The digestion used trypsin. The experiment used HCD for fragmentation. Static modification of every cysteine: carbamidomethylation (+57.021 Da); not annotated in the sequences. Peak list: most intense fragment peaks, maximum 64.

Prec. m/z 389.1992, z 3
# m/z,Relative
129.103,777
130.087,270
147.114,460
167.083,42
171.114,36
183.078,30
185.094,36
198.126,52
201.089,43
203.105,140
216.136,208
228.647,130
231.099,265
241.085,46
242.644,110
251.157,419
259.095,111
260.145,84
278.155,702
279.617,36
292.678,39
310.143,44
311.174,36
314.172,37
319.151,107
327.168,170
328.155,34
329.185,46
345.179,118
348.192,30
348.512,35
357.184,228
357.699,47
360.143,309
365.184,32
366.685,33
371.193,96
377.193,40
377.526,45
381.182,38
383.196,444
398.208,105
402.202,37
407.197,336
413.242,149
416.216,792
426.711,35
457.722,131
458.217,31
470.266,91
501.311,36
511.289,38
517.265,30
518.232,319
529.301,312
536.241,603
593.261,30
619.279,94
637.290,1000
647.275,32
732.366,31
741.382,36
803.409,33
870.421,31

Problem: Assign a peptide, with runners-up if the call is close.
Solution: SKEALTEEMK - very strong

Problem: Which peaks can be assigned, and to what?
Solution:
129.103: y1-H2O+
130.087: y1-NH3+
147.114: y1+
183.078: int(EA-H2O)
198.126: b2-H2O+
201.089: int(EA)
203.105: int(TE-CO)
216.136: b2+
231.099: int(TE)
241.085: int(EE-H2O)
259.095: int(EE)
260.145: y2-H2O+
278.155: y2+
310.143: y5-H2O++
311.174: int(KEA-H2O)
314.172: int(EAL)
319.151: y5++
327.168: b3-H2O+
328.155: b3-NH3+
329.185: int(KEA)
345.179: b3+
360.143: int(TEE)
366.685: y6-H2O++
371.193: b7-H2O++
383.196: prec-H2O+++
398.208: b4-H2O+
402.202: y7-H2O++
407.197: y3+
416.216: b4+
511.289: b5-H2O+
518.232: y4-H2O+
529.301: b5+
536.241: y4+
619.279: y5-H2O+
637.290: y5+
732.366: y6-H2O+
741.382: b7-H2O+
803.409: y7-H2O+
870.421: b8-H2O+

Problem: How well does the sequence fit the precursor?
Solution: The m/z calculates to 389.1972, so the error is +5.3 ppm.

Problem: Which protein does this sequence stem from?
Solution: Protein phosphatase 1 regulatory subunit 21 (PPP1R21, Q6ZMI0), residues 709 to 718.

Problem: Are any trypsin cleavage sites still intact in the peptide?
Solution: Number missed: 1, directly after K2.

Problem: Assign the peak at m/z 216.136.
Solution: The m/z 216.136 peak is b2+, meaning the first 2 residues (SK), charge 1+.